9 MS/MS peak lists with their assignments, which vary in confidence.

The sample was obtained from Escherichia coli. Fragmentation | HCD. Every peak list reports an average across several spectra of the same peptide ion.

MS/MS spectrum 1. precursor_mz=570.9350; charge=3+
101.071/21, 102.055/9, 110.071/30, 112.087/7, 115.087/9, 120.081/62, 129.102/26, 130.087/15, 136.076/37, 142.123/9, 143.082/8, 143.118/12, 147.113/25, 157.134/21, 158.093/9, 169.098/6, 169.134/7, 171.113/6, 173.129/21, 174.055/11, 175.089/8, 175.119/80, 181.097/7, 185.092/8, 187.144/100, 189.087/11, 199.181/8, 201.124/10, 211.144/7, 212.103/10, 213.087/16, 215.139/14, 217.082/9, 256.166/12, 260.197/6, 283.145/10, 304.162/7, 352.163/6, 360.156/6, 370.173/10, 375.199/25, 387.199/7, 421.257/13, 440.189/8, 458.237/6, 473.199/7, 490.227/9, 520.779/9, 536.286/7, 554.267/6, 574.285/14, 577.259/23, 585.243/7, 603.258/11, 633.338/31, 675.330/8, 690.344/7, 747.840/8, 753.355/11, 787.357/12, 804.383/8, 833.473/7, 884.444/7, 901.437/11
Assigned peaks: Q immonium = 101.071 | H immonium = 110.071 | R-NH3 immonium = 112.087 | F immonium = 120.081 | Y immonium = 136.076 | y1-NH3 = 158.093 | y1 = 175.119 | int(PDF) = 360.156 | y3 = 421.257 | b4 = 440.189 | y4 = 536.286 | b5-H2O = 585.243 | b5 = 603.258 | y5 = 633.338 | y13²⁺ = 787.357
Peptide: HSQSYM(+15.99)QSLPDFVR
Reliability: near certain, 99%

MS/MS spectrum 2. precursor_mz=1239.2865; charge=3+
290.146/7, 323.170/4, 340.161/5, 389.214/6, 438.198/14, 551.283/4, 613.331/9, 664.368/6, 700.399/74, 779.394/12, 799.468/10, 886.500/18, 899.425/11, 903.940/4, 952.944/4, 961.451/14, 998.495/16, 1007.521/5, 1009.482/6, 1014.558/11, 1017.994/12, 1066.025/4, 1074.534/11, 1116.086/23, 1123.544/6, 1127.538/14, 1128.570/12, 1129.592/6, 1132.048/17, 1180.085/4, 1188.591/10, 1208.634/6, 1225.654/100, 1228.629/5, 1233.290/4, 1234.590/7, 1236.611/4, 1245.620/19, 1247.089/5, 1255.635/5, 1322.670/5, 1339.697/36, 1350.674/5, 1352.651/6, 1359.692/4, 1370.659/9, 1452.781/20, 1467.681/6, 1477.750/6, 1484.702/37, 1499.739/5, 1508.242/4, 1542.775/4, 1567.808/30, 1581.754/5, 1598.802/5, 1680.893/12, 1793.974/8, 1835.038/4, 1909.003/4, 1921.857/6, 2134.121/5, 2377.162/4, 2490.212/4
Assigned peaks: y2 = 290.146 | int(PPQ) = 323.170 | int(PNQ) = 340.161 | y3 = 389.214 | int(PPQD) = 438.198 | int(PPQDL) = 551.283 | y11²⁺ = 613.331 | int(PPQDLI) = 664.368 | y6 = 700.399 | y7 = 799.468 | y8 = 886.500 | b8 = 899.425 | b16²⁺ = 903.940 | b17-NH3²⁺ = 952.944 | b17²⁺ = 961.451 | b9 = 998.495 | b18-NH3²⁺ = 1009.482 | y9 = 1014.558 | b18²⁺ = 1017.994 | b19-NH3²⁺ = 1066.025 | b19²⁺ = 1074.534 | b20-NH3²⁺ = 1123.544 | b10 = 1127.538 | b20²⁺ = 1132.048 | b21-NH3²⁺ = 1180.085 | b21²⁺ = 1188.591 | y11-NH3 = 1208.634 | y11 = 1225.654 | precursor-H2O³⁺ = 1233.290 | b11 = 1255.635 | y12-H2O = 1322.670 | y24-H2O²⁺ = 1350.674 | b12-H2O = 1352.651 | y24²⁺ = 1359.692 | b12 = 1370.659 | b13-NH3 = 1467.681 | y26²⁺ = 1477.750 | b13 = 1484.702 | b27-H2O²⁺ = 1499.739 | b14 = 1581.754 | y28²⁺ = 1598.802
Peptide: GVSFEIEHVEKDNPPQDLIDLN(+0.98)PNQSVPTLVDR
Reliability: likely, 65%
Could also be: GVSFEIEHVEKDN(+0.98)PPQDLIDLNPNQSVPTLVDR [long shot, 35%]
Positional isomers that this scan does not fully resolve.

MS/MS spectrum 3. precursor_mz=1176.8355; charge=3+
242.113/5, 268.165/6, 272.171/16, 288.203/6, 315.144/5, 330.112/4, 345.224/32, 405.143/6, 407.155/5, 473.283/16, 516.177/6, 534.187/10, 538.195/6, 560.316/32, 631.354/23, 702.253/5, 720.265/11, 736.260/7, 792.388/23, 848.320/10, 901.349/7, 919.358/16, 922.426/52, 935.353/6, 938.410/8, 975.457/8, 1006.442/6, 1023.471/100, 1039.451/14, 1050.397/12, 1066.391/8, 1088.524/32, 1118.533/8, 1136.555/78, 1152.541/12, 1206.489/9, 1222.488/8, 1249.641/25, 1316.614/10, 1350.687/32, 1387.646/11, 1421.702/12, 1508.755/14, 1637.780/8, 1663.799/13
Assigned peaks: y2 = 288.203 | int(WQ) = 315.144 | y3 = 345.224 | b4 = 405.143 | y4 = 473.283 | b5-H2O = 516.177 | b5 = 534.187 | y5 = 560.316 | y6 = 631.354 | b6-H2O = 702.253 | b6 = 720.265 | b7 = 848.320 | b8-H2O = 901.349 | b8 = 919.358 | y8 = 922.426 | y9-NH3 = 1006.442 | y9 = 1023.471 | b9 = 1050.397 | y10-H2O = 1118.533 | y10 = 1136.555 | b11 = 1206.489 | y11 = 1249.641 | y12 = 1350.687 | y14 = 1508.755 | y15 = 1637.780
Peptide: GSMEEWQAMGVM(+15.99)N(+0.98)YEMESATLLTMC(+57.02)ASQGLR
Reliability: toss-up, 40%
Could also be: GSMEEWQAMGVMN(+0.98)YEM(+15.99)ESATLLTMC(+57.02)ASQGLR [long shot, 35%]; GSMEEWQAM(+15.99)GVMN(+0.98)YEMESATLLTMC(+57.02)ASQGLR [long shot, 20%]
Positional isomers that this scan does not fully resolve.

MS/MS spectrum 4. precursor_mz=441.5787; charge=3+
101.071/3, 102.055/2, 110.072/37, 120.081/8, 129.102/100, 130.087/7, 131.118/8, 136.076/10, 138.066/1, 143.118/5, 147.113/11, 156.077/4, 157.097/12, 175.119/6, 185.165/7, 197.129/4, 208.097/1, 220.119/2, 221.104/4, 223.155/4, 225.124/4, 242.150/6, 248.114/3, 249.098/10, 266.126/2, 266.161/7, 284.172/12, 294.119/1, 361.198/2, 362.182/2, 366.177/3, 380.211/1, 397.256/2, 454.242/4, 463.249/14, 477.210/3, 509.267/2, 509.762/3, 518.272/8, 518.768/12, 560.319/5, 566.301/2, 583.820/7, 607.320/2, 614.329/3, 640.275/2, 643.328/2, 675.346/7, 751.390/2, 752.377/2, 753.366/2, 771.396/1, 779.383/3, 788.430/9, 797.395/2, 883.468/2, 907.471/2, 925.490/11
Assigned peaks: Q immonium = 101.071 | H immonium = 110.072 | a2 = 129.102 | y1-NH3 = 130.087 | Y immonium = 136.076 | y1 = 147.113 | b2 = 157.097 | int(IQ) = 242.150 | int(QH) = 266.126 | y2-H2O = 266.161 | y2 = 284.172 | int(HLD) = 366.177 | y3 = 397.256 | y7-H2O²⁺ = 454.242 | y7²⁺ = 463.249 | b5-NH3 = 518.272 | y8-NH3²⁺ = 518.768 | y4 = 560.319 | y9²⁺ = 583.820 | y5 = 675.346 | y6-NH3 = 771.396 | y6 = 788.430 | y7-H2O = 907.471 | y7 = 925.490
Peptide: GVIQHLDYLHK
Reliability: near certain, 99%

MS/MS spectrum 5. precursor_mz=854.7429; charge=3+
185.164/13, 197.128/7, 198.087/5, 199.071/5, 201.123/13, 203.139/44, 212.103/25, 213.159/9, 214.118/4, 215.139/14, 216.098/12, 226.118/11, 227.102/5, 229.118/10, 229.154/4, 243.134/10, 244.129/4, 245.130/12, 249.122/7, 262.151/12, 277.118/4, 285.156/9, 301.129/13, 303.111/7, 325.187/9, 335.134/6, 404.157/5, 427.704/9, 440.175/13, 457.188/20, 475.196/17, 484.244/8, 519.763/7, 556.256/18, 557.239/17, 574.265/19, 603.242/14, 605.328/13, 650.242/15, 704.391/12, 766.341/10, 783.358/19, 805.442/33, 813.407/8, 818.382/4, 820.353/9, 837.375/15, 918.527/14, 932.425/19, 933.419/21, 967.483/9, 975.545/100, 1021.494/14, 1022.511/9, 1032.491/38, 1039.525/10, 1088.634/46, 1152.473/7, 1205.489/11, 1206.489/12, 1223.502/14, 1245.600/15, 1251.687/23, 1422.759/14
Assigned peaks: y2 = 203.139 | int(NLG) = 285.156 | b3 = 303.111 | int(PNL) = 325.187 | b4 = 404.157 | b5-H2O = 457.188 | b5 = 475.196 | b6-H2O = 556.256 | b6-NH3 = 557.239 | b6 = 574.265 | b13-H2O = 1205.489 | b13-H2O+i = 1206.489 | b13 = 1223.502
Peptide: GMNTAVGDEGGYAPNLGSNAEALAVIA
Reliability: very likely, 90%

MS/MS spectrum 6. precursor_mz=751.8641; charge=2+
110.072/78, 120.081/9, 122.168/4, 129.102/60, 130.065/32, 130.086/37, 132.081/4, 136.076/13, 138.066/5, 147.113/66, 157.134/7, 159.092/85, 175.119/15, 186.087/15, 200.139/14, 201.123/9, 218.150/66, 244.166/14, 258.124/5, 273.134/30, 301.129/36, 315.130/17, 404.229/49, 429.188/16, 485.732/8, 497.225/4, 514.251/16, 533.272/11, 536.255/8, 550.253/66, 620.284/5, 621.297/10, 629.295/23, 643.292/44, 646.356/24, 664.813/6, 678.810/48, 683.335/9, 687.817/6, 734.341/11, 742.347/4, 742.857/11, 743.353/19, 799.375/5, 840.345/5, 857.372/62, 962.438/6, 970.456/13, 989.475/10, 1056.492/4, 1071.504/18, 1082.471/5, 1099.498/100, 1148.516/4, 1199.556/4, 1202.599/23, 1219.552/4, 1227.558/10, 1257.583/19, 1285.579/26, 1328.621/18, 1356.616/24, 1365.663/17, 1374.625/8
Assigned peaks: H immonium = 110.072 | y1-H2O = 129.102 | y1-NH3 = 130.086 | Y immonium = 136.076 | y1 = 147.113 | W immonium = 159.092 | y2-H2O = 200.139 | y2-NH3 = 201.123 | y2 = 218.150 | int(WA) = 258.124 | a2 = 273.134 | b2 = 301.129 | y3 = 404.229 | b7²⁺ = 429.188 | b8²⁺ = 485.732 | b4-NH3 = 497.225 | b4 = 514.251 | y4 = 533.272 | b9²⁺ = 550.253 | b10²⁺ = 643.292 | y5 = 646.356 | b11²⁺ = 678.810 | y11²⁺ = 683.335 | b6 = 742.347 | precursor-H2O²⁺ = 742.857 | precursor-NH3²⁺ = 743.353 | b7-NH3 = 840.345 | b7 = 857.372 | b8 = 970.456 | y8 = 989.475 | a9 = 1071.504 | b9-NH3 = 1082.471 | b9 = 1099.498 | y10 = 1202.599 | a10 = 1257.583 | b10 = 1285.579 | a11 = 1328.621 | b11 = 1356.616 | y11 = 1365.663
Peptide: HYGRPMDIEWAK
Reliability: near certain, 99%

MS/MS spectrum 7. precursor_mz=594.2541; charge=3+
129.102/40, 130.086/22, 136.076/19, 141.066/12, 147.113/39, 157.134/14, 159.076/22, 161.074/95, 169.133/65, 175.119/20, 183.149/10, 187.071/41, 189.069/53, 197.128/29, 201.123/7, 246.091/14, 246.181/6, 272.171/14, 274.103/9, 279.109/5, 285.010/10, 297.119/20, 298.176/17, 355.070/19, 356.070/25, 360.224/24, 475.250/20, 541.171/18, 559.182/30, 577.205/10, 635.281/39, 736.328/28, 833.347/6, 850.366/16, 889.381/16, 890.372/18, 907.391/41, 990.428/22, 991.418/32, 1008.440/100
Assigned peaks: y1-H2O = 129.102 | y1-NH3 = 130.086 | int(TG-H2O) = 141.066 | y1 = 147.113 | int(TG) = 159.076 | a2 = 161.074 | int(PV-CO) = 169.133 | int(GE) = 187.071 | b2 = 189.069 | int(PV) = 197.128 | int(VT) = 201.123 | b3 = 246.091 | y2 = 246.181 | int(GES) = 274.103 | int(PVT) = 298.176 | y3 = 360.224 | y4 = 475.250 | b6-H2O = 559.182 | y5 = 635.281 | y6 = 736.328 | y7-NH3 = 833.347 | y7 = 850.366 | y8-H2O = 889.381 | y8-NH3 = 890.372 | y8 = 907.391 | y9-H2O = 990.428 | y9-NH3 = 991.418 | y9 = 1008.440
Peptide: GMGESN(+0.98)PVTGNTC(+57.02)DNVK
Reliability: near certain, 99%

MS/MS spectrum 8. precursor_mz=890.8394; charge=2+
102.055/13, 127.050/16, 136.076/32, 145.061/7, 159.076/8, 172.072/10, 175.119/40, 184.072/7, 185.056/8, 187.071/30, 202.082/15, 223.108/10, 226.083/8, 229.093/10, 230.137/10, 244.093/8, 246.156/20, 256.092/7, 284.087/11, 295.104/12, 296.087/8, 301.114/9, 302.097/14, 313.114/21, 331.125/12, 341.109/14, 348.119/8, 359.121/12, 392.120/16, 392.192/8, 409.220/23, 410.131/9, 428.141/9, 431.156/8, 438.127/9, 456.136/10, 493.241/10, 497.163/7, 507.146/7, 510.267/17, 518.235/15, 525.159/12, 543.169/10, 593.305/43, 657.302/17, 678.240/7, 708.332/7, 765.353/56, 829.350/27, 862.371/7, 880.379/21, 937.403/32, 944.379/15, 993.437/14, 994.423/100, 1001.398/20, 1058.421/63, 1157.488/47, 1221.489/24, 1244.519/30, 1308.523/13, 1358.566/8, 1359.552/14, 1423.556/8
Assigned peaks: E immonium = 102.055 | Y immonium = 136.076 | a2 = 145.061 | y1 = 175.119 | a3 = 202.082 | y2 = 246.156 | int(N(+0.98)GE-H2O) = 284.087 | int(GEN) = 301.114 | int(N(+0.98)GE) = 302.097 | a4 = 331.125 | b4-H2O = 341.109 | b4 = 359.121 | y3-NH3 = 392.192 | y3 = 409.220 | b5-NH3 = 456.136 | y4-NH3 = 493.241 | y4 = 510.267 | b6-NH3 = 543.169 | y5-CH4SO = 593.305 | y5 = 657.302 | y6-CH4SO = 708.332 | y7-CH4SO = 765.353 | y7 = 829.350 | y8-CH4SO = 880.379 | y9-CH4SO = 937.403 | y8 = 944.379 | y10-CH4SO = 994.423 | y9 = 1001.398 | y10 = 1058.421 | y11-CH4SO = 1157.488 | y11 = 1221.489 | y12-CH4SO = 1244.519 | y12 = 1308.523 | y13-CH4SO = 1358.566
Peptide: GN(+0.98)GENSYGGN(+0.98)GDM(+15.99)TYAR
Reliability: likely, 70%
Could also be: GNGEN(+0.98)SYGGN(+0.98)GDM(+15.99)TYAR [long shot, 25%]
Positional isomers that this scan does not fully resolve.

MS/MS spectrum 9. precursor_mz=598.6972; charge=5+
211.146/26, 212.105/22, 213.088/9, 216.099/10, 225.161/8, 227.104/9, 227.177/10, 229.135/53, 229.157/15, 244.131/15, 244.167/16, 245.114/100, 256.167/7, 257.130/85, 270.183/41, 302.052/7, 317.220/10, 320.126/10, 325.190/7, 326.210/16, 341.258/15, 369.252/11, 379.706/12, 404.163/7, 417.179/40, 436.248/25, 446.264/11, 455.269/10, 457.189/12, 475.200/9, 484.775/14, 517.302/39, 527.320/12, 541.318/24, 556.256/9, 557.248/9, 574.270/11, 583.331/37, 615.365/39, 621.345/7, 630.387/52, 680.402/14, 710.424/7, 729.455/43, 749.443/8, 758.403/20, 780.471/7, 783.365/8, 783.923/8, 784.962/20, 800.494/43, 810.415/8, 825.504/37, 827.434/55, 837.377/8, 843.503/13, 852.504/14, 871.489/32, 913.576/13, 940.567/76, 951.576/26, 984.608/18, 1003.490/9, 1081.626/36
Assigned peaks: y2-NH3 = 229.157 | int(ALA) = 256.167 | y3 = 317.220 | int(PNL) = 325.190 | b4 = 404.163 | y4 = 446.264 | b5-H2O = 457.189 | b5 = 475.200 | y5 = 517.302 | b6-H2O = 556.256 | b6-NH3 = 557.248 | b6 = 574.270 | y6 = 630.387 | y7 = 729.455 | y8 = 800.494 | y9 = 913.576 | y10 = 984.608
Peptide: GMNTAVGDEGGYAPNLGSNAEALAVIAEAVK
Reliability: very likely, 90%